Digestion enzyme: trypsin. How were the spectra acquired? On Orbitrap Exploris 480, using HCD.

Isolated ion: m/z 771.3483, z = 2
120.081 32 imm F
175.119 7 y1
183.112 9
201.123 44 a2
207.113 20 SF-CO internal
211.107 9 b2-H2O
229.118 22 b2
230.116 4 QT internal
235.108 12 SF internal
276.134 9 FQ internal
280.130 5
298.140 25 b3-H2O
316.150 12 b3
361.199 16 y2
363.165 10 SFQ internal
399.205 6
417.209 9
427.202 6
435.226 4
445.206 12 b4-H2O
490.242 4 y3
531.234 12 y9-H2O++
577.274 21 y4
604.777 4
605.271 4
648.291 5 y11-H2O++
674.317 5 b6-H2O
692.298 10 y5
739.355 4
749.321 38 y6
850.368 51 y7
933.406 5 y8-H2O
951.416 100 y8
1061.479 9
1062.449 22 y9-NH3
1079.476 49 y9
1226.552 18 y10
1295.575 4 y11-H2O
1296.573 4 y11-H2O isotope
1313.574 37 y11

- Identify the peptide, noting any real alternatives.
  EVSFQTTGDSEWR, 99%

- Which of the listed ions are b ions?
  b2 and b3.

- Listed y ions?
  y1, y2, y3, y4, y5, y6, y7, y8, y9, y10 and y11.

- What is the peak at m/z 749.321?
  The annotation at m/z 749.321 is y6, which stands for the last 6 residues (GDSEWR), charge 1+.

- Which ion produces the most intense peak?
  The ion y8 gives the peak at m/z 951.416; it corresponds to the last 8 residues (TTGDSEWR), charge 1+.